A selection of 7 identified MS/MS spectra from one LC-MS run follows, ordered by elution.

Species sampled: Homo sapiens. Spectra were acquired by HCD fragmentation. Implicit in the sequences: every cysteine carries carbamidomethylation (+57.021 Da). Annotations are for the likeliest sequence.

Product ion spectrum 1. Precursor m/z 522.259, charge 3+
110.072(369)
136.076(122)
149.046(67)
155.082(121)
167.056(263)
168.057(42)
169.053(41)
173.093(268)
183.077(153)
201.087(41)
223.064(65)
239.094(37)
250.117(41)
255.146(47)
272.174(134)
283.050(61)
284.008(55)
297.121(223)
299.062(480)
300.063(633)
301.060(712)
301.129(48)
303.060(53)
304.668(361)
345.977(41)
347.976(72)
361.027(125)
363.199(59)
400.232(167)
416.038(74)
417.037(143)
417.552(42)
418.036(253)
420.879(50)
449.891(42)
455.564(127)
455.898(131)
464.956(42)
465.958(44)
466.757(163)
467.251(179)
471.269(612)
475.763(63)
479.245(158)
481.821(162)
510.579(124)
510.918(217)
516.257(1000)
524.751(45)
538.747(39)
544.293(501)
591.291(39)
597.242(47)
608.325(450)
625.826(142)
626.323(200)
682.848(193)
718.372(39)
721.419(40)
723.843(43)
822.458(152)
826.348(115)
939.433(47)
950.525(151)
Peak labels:
110.072,H immonium
136.076,Y immonium
173.093,a2
183.077,b2-H2O
201.087,b2
255.146,y2-NH3
272.174,y2
297.121,b3-H2O
301.129,int YH
304.668,y5++
400.232,y3
417.552,y10+++
455.564,y11+++
455.898,y11+++ M+1
466.757,y8-H2O++
467.251,y8-NH3++
471.269,y4
475.763,y8++
479.245,y12+++
516.257,precursor-H2O+++
538.747,b9-H2O++
544.293,y9++
597.242,b5-H2O
608.325,y5
625.826,y10++
626.323,y10++ M+1
682.848,y11++
718.372,y12++
721.419,y6
822.458,y7
826.348,b7-H2O
939.433,b8-H2O
950.525,y8
Possible identities:
  Q(+0.98)ANYHQTLHAQPR	0.99
Intensity explained: 61%; From protein: Mitogen-activated protein kinase kinase kinase 14 (MAP3K14, Q99558); Protein's organism: Homo sapiens; Measured neutral mass: 1563.755 Da; Order not shown by the fragments: P12-R13

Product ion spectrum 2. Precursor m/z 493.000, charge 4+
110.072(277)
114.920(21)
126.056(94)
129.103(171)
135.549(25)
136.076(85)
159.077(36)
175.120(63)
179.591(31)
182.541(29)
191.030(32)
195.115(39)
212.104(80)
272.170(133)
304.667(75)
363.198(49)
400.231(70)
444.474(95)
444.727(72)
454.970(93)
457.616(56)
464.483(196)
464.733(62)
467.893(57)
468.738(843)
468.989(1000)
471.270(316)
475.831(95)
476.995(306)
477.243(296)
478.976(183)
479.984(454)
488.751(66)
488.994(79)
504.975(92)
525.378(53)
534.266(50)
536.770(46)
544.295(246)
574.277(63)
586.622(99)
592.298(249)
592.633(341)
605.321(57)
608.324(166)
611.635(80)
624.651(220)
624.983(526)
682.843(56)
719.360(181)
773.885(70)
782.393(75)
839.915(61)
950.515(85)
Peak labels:
110.072,H immonium
136.076,Y immonium
175.120,y1
195.115,b2
272.170,y2
304.667,y5++
363.198,y9+++
400.231,y3
444.474,y15++++
444.727,y15++++ M+1
468.738,y16++++
468.989,y16++++ M+1
471.270,y4
488.751,precursor-NH3++++
534.266,b5
544.295,y9++
574.277,b10++
592.298,y15+++
592.633,y15+++ M+1
608.324,y5
624.651,y16+++
682.843,y11++
719.360,b7
773.885,y13-NH3++
782.393,y13++
950.515,y8
Possible identities:
  PPPNQANYHQTLHAQPR	0.99
Intensity explained: 59%; From protein: Mitogen-activated protein kinase kinase kinase 14 (MAP3K14, Q99558); Protein's organism: Homo sapiens; Measured neutral mass: 1967.971 Da; Order not shown by the fragments: P3-N4, T11-L12

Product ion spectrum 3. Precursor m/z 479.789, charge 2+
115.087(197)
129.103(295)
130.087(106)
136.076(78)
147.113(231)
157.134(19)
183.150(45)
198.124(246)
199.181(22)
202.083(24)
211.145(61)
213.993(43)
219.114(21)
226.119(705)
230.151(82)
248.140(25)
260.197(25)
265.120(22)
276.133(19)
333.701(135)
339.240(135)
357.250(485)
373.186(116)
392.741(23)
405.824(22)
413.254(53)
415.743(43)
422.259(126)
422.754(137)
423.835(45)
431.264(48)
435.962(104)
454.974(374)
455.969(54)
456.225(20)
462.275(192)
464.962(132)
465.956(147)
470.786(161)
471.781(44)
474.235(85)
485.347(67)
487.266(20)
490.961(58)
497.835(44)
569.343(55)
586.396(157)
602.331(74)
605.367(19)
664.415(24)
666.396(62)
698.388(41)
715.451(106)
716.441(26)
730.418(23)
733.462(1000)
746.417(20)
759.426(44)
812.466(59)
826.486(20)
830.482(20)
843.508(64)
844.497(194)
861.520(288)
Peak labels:
129.103,y1-H2O
130.087,y1-NH3
147.113,y1
183.150,int PL-CO
198.124,a2
211.145,int PL
226.119,b2
230.151,int TK
248.140,int QF-CO
260.197,y2
276.133,int QF
339.240,y3-H2O
357.250,y3
373.186,b3
422.259,y7-H2O++
422.754,y7-NH3++
431.264,y7++
456.225,b4-H2O
470.786,precursor-H2O++
474.235,b4
485.347,y4
586.396,y5
602.331,b5
715.451,y6-H2O
716.441,y6-NH3
733.462,y6
812.466,b7
843.508,y7-H2O
844.497,y7-NH3
861.520,y7
Possible identities:
  PQFTKPLK	0.99
Intensity explained: 70%; From protein: Mitogen-activated protein kinase kinase kinase 14 (MAP3K14, Q99558); Protein's organism: Homo sapiens; Measured neutral mass: 957.563 Da; Order not shown by the fragments: none

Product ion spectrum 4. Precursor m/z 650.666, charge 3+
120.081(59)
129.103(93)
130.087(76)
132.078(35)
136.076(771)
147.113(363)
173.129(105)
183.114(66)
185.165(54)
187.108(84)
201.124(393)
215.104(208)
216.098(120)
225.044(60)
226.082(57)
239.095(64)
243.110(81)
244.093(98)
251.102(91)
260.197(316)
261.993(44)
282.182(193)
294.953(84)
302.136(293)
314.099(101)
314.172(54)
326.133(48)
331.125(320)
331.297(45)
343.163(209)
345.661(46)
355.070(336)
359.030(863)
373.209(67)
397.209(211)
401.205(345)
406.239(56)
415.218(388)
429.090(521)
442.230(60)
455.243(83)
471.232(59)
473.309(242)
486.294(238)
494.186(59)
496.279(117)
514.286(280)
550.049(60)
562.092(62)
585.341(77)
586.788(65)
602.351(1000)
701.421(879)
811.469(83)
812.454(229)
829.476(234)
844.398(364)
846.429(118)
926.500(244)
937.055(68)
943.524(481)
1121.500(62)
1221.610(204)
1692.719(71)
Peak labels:
129.103,y1-H2O
130.087,y1-NH3
136.076,Y immonium
147.113,y1
173.129,a2
183.114,b2-H2O
187.108,int SV
201.124,b2
215.104,int VD
216.098,int SQ
243.110,int NQ
244.093,int QD
260.197,y2
282.182,b3-H2O
302.136,int SVD
314.172,int VDV
331.125,int SQD
343.163,int VEN
397.209,b4-H2O
401.205,int SVDV
406.239,y7-H2O++
415.218,b4
442.230,int VENV
473.309,y4
486.294,a5
494.186,int SQDY
496.279,b5-H2O
514.286,b5
602.351,y5
701.421,y6
811.469,y7-H2O
812.454,y7-NH3
829.476,y7
844.398,b8
926.500,y8-NH3
943.524,y8
1121.500,b10
1221.610,y10
Possible identities:
  ISVDVSQDYNQVENVIK	0.99
Intensity explained: 75%; From protein: 3-ketodihydrosphingosine reductase (KDSR, Q06136); Protein's organism: Homo sapiens; Measured neutral mass: 1948.976 Da; Order not shown by the fragments: I1-S2, V3-D4, S6-Q7, N14-V15

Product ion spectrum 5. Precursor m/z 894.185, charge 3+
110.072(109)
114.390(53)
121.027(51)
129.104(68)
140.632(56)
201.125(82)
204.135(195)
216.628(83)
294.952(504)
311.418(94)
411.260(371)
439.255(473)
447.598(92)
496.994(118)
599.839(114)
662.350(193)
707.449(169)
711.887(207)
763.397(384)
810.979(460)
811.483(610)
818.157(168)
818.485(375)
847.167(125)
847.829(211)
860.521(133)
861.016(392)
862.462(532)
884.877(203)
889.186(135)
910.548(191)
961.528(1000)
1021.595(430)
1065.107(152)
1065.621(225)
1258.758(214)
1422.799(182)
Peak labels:
110.072,H immonium
129.104,y1-H2O
201.125,a2
204.135,y2
411.260,a4
439.255,b4
662.350,y8
711.887,y16++
763.397,y9
810.979,b16++
811.483,b16++ M+1
860.521,b17++
862.462,y10
961.528,y11
1021.595,y22++
1065.107,y23++
1258.758,b12
Possible identities:
  (+42.01)-VSPLISPKPLALPGAHVVVTGGSSGIGK	0.90
Intensity explained: 61%; From protein: 3-ketodihydrosphingosine reductase (KDSR, Q06136); Protein's organism: Homo sapiens; Measured neutral mass: 2679.533 Da; Order not shown by the fragments: V1-L4, P7-L12, P13-H16, G21-I26, G27-K28

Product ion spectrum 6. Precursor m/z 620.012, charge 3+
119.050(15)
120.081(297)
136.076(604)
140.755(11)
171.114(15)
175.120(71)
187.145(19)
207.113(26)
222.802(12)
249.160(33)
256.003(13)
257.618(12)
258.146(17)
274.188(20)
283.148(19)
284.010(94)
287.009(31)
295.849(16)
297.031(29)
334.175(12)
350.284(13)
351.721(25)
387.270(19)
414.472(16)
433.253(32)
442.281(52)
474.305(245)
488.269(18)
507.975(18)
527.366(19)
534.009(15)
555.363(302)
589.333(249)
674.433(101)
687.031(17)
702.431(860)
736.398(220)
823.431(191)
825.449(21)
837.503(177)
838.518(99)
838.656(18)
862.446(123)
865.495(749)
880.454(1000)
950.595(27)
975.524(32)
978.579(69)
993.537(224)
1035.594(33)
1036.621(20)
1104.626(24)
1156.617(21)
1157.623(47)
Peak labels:
120.081,F immonium
136.076,Y immonium
171.114,int LG
175.120,y1
258.146,int LGS
274.188,y2
334.175,int YLG
351.721,b6++
387.270,y3
433.253,b7++
442.281,b4
474.305,y4
488.269,y9-H2O++
527.366,a5
555.363,b5
589.333,y5
674.433,a6
702.431,b6
736.398,y6
823.431,y7
837.503,a7
862.446,y8-H2O
865.495,b7
880.454,y8
975.524,y9-H2O
978.579,b8
993.537,y9
1035.594,b9
1104.626,b10-H2O
1156.617,y10
Possible identities:
  RTIALFYLGSFDSIVR	0.99
Intensity explained: 90%; From protein: 3-ketodihydrosphingosine reductase (KDSR, Q06136); Protein's organism: Homo sapiens; Measured neutral mass: 1857.014 Da; Order not shown by the fragments: R1-A4

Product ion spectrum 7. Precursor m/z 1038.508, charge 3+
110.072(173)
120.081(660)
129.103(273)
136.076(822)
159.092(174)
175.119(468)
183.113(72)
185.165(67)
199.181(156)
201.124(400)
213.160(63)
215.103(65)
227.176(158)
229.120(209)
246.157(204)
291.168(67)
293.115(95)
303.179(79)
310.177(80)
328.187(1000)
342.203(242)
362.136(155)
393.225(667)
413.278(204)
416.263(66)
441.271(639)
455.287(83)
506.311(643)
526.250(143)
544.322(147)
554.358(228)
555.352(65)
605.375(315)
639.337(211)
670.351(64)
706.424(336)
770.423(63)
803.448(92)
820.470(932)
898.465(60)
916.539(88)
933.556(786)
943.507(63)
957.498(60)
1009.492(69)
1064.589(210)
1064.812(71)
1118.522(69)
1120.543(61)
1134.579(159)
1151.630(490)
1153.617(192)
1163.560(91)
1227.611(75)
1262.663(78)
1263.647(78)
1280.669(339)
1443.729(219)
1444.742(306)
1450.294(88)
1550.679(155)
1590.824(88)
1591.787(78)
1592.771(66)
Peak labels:
120.081,F immonium
136.076,Y immonium
159.092,W immonium
175.119,y1
183.113,int IS-H2O
185.165,int VI-CO
199.181,int II-CO
201.124,int IS
213.160,int VI
227.176,int II
246.157,y2
293.115,int YE
393.225,y3
506.311,y4
605.375,y5
706.424,y6
803.448,y7-NH3
820.470,y7
916.539,y8-NH3
933.556,y8
1064.589,y9
1151.630,y10
1262.663,y11-H2O
1263.647,y11-NH3
1280.669,y11
1443.729,y12
1444.742,y12 M+1
1590.824,y13
Possible identities:
  (+42.01)-DIIISEWMGYCLFYESMLNTVIFAR	0.90
Intensity explained: 62%; From protein: Protein arginine N-methyltransferase 8 (PRMT8, Q9NR22); Protein's organism: Homo sapiens; Measured neutral mass: 3112.502 Da; Order not shown by the fragments: D1-L12